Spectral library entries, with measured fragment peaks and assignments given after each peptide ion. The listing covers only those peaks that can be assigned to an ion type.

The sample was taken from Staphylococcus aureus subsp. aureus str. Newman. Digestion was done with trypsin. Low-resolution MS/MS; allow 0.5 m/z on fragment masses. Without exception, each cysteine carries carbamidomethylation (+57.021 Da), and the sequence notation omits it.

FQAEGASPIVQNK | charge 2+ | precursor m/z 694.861
1242.62 : 9 [b12], 1128.70 : 11 [b11], 1113.65 : 100 [y11], 1095.69 : 6 [y11-18], 1042.64 : 34 [y10],
1024.65 : 5 [y10-18], 1000.59 : 21 [b10], 982.57 : 5 [b10-18], 972.66 : 4 [a10], 913.56 : 68 [y9],
901.51 : 16 [b9], 883.60 : 6 [b9-18], 856.58 : 16 [y8], 785.51 : 74 [y7], 685.68 : 56 [parent-18^2+],
604.42 : 14 [b6], 488.40 : 23 [y4], 476.25 : 17 [b4], 389.28 : 11 [y3], 372.25 : 9 [y3-17],
371.26 : 6 [y3-18], 347.22 : 14 [b3], 276.13 : 30 [b2], 261.16 : 6 [y2], 259.09 : 6 [b2-17],
248.21 : 8 [a2]
Certainty: high

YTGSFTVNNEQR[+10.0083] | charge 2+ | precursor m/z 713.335
1161.63 : 43 [y10], 1104.63 : 16 [y9], 1017.58 : 51 [y8], 999.57 : 7 [y8-18], 984.59 : 5 [b9],
871.41 : 5 [y7 isotope], 870.49 : 100 [y7], 769.43 : 58 [y6], 756.47 : 6 [b7], 738.46 : 18 [b7-18],
704.22 : 98 [parent-18^2+], 670.35 : 98 [y5], 639.29 : 18 [b6-18], 631.89 : 26 [y11^2+], 581.38 : 20 [y10^2+],
572.39 : 24 [y10-18^2+], 556.28 : 30 [b5 or y4], 538.31 : 18 [b5-18 or y4-18], 528.36 : 8 [a5], 442.20 : 20 [y3],
424.28 : 4 [y3-18], 409.33 : 7 [b4], 391.18 : 10 [b4-18], 381.28 : 4 [a4], 313.17 : 13 [y2],
304.20 : 7 [b3-18], 265.10 : 11 [b2], 237.15 : 8 [a2]
Certainty: high

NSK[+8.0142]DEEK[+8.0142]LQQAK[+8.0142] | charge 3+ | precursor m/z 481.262
1104.70 : 2 [y9], 847.43 : 7 [b7], 830.52 : 4 [b7-17], 731.58 : 4 [y6], 712.41 : 4 [b6 isotope],
711.37 : 14 [b6], 664.30 : 93 [y11^2+], 644.23 : 13 [b11^2+], 621.03 : 100 [y10^2+], 596.41 : 12 [y5 isotope],
595.42 : 60 [y5], 582.29 : 40 [b5], 565.25 : 11 [b5-17], 564.34 : 7 [b5-18], 552.85 : 88 [y9^2+],
495.18 : 21 [y8^2+], 486.35 : 31 [y8-18^2+], 472.01 : 42 [b8-18^2+], 430.73 : 98 [y7^2+], 366.25 : 24 [y6^2+],
354.25 : 7 [y3], 337.22 : 4 [y3-17], 298.26 : 10 [y5^2+], 226.19 : 3 [y2], 202.14 : 5 [b2],
155.15 : 4 [y1], 137.13 : 5 [y1-18]
Certainty: high

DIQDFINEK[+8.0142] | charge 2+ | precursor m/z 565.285
975.47 : 5 [b8], 958.37 : 2 [b8-17], 901.49 : 90 [y7], 884.47 : 7 [y7-17], 846.48 : 2 [b7],
773.45 : 75 [y6], 732.32 : 25 [b6], 714.42 : 5 [b6-18], 658.37 : 23 [y5], 619.23 : 15 [b5],
556.16 : 19 [parent-18^2+], 511.36 : 25 [y4], 472.22 : 9 [b4], 451.18 : 100 [y7^2+], 442.31 : 29 [y7-18^2+],
398.21 : 38 [y3], 357.15 : 12 [b3], 339.09 : 3 [b3-18], 284.10 : 3 [y2], 266.13 : 2 [y2-18],
229.07 : 17 [b2], 201.13 : 31 [a2]
Certainty: high

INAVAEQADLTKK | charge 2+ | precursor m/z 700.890
1173.66 : 14 [y11], 1102.70 : 21 [y10], 1004.59 : 31 [y9 isotope], 1003.57 : 100 [y9], 997.61 : 21 [a10],
933.63 : 11 [y8 isotope], 932.54 : 38 [y8], 804.51 : 10 [y7 isotope], 803.53 : 22 [y7], 691.91 : 31 [parent-18^2+],
675.40 : 38 [y6], 587.30 : 20 [y11^2+ or y5-17], 586.34 : 20 [y5-18], 551.77 : 22 [y10^2+], 502.53 : 14 [y9^2+],
489.41 : 13 [y4], 376.37 : 6 [y3], 299.12 : 10 [b3], 228.13 : 7 [b2]
Certainty: high